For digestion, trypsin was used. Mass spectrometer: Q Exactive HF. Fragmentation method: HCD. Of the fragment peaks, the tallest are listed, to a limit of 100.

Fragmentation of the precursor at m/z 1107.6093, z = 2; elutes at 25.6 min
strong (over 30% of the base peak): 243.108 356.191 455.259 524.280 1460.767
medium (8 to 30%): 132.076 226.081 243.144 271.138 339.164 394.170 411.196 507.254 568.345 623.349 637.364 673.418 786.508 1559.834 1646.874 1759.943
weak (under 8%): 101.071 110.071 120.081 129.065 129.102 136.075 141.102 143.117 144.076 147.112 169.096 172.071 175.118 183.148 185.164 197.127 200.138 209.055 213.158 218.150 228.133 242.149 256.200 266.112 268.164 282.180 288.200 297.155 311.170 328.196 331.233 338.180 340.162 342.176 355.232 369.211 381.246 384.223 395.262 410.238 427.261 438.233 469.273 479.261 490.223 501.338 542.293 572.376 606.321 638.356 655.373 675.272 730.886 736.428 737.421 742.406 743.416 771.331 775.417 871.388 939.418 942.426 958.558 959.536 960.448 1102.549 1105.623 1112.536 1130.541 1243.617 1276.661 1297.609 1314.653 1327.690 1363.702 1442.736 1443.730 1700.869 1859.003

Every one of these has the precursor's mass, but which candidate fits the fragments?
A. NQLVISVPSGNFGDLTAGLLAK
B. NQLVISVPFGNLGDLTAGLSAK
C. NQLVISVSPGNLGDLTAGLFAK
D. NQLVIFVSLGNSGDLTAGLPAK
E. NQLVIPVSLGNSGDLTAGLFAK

Choose A, NQLVISVPSGNFGDLTAGLLAK.

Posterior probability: 99%
Assignments:
356.19 → b3
243.11 → b2
1460.77 → y15
455.26 → b4
226.08 → b2-NH3
1646.87 → y17
339.16 → b3-NH3
786.51 → y8
1759.94 → y18
673.42 → y7
1559.83 → y16
568.35 → b5
637.36 → b6-H2O
438.23 → b4-NH3
213.16 → LV internal
328.20 → a3
958.56 → y10
572.38 → y6
736.43 → b7-H2O
427.26 → a4
242.15 → QL internal
120.08 → imm F
730.89 → y15^2+
331.23 → y3
101.07 → imm Q
185.16 → LV-CO internal
1443.73 → y15-NH3
129.10 → y1-H2O
501.34 → y5
1442.74 → y15-H2O
655.37 → b6
147.11 → y1
638.36 → b6-NH3
144.08 → GN-CO internal
338.18 → b3-H2O
172.07 → GN internal
355.23 → AGLL internal
1859.00 → y19
200.14 → y2-H2O
218.15 → y2
1105.62 → y11
737.42 → b7-NH3
1363.70 → y14
129.07 → AG internal
197.13 → VP internal